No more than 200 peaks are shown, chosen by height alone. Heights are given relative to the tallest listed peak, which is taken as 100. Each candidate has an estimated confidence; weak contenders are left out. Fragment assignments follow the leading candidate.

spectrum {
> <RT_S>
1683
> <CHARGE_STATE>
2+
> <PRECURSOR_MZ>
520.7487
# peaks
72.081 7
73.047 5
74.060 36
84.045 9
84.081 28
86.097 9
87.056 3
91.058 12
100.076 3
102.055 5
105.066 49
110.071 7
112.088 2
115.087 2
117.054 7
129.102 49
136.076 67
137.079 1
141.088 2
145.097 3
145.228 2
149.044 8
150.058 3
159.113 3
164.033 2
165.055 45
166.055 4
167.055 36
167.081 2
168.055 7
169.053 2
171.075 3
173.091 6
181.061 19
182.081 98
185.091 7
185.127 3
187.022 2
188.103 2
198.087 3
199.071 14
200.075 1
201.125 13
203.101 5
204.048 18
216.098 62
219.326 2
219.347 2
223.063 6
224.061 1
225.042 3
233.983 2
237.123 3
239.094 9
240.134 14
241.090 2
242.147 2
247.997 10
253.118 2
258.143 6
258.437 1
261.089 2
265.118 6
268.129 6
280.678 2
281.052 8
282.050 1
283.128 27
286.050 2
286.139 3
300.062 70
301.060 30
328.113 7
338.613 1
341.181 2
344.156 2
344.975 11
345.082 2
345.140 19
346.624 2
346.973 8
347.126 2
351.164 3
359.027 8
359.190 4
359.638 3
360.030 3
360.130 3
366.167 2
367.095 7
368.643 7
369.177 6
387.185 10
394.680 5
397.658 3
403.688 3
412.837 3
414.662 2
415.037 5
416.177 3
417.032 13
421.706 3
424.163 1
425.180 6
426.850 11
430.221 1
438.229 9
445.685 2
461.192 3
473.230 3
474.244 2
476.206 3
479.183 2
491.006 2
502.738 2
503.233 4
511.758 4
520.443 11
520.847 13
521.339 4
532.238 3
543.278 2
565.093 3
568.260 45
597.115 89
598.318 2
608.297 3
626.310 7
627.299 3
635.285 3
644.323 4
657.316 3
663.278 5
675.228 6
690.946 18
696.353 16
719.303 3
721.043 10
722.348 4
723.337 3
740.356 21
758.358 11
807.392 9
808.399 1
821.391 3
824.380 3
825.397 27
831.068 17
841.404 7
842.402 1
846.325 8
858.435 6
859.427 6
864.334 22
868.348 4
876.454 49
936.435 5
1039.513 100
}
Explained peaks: y1 at 182.08 | y2 at 283.13 | y5 at 568.26 | y6 at 696.35 | y7 at 825.40 | b2 at 216.10 | b3 at 345.14 | b4 at 473.23 | b4++ at 237.12 | b6 at 657.32 | b7 at 758.36 | b8 at 859.43 | y2-H2O at 265.12 | y3-H2O at 366.17 | y7-H2O at 807.39 | y8-NH3 at 936.44 | b2-H2O at 198.09 | b2-NH3 at 199.07 | b3-NH3 at 328.11 | b7-H2O at 740.36 | b8-H2O at 841.40 | a2 at 188.10 | int. PST-H2O at 268.13 | int. PST at 286.14 | int. PSTT at 387.19 | Imm-T at 74.06 | Imm-E-H2O at 84.05 | Imm-K-NH3 at 84.08 | Imm-E at 102.06 | Imm-Y at 136.08 | Imm-Y iso1 at 137.08 | b2-NH3 iso1 at 200.08 | y7-H2O iso1 at 808.40 | b8-H2O iso1 at 842.40
Putative peptide: SQEKPSTTY [secure, 99%]
Mods: none
Formula: C44H69N11O18
Calculated monoisotopic mass: 1039.4822 Da
Mass error: +0.6 ppm
Matched intensity: 34%
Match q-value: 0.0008
Source protein: Histone-lysine N-methyltransferase SETD2 (SETD2, Q9BYW2)
Organism: Homo sapiens
Neutral mass: 1039.483 Da

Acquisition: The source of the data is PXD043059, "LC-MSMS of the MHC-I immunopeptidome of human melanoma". Source species: Homo sapiens. Was there a digestion step? No, the peptides were measured without protease treatment. Measured on orbitrap.